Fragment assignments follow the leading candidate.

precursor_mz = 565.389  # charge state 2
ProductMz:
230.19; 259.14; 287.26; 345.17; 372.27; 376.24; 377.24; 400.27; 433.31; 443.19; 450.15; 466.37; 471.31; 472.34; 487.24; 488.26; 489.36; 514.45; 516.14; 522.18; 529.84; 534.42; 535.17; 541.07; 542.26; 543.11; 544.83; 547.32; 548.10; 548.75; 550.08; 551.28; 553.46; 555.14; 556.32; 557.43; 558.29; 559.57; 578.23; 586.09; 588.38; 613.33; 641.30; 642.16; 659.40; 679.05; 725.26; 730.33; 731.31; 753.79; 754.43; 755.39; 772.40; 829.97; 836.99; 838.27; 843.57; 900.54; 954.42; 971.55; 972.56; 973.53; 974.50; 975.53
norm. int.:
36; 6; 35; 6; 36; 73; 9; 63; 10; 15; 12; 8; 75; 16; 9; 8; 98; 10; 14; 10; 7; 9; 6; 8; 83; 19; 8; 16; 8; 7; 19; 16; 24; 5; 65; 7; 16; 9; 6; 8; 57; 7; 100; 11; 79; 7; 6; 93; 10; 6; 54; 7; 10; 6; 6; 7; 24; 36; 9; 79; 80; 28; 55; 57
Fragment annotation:
* 376.24 = y1+
* 489.36 = y2+
* 588.38 = y3+
* 659.40 = y4+
* 730.33 = y5+
* 843.57 = y6+
* 287.26 = b1+
* 400.27 = b2+
* 471.31 = b3+
* 542.26 = b4+
* 641.30 = b5+
* 754.43 = b6+
* 259.14 = a1+
* 372.27 = a2+
* 443.19 = a3+
* 613.33 = a5+
* 556.32 = parent-H2O++
* 377.24 = y1+ 13C
* 543.11 = b4+ 13C
* 642.16 = b5+ 13C
* 731.31 = y5+ 13C
* 755.39 = b6+ 13C
Candidates, best first:
1. (tmt)-GLAAVLK(tmt)	secure
Mods: a TMT 6/10/11-plex tag on the N-terminus and a TMT 6/10/11-plex tag on K7
Elemental formula: C47[13C]8H98N10[15N]2O12
Theoretical neutral mass: 1128.7636 Da
Matched intensity: 59%
Order not shown by the fragments: none

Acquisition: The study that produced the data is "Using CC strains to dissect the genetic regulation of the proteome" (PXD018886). Source species: Mus musculus. Experimental condition: material: liver; strain: Collaborative Cross inbred strains (mixed); mixed: 10 Collaborative Cross mice of both sexes plus pooled reference channel. Proteins were proteolysed with trypsin. The mass spectrometer used was Orbitrap Fusion Lumos, with CID as the fragmentation method. The fragment scans are low resolution (about ±0.5 m/z).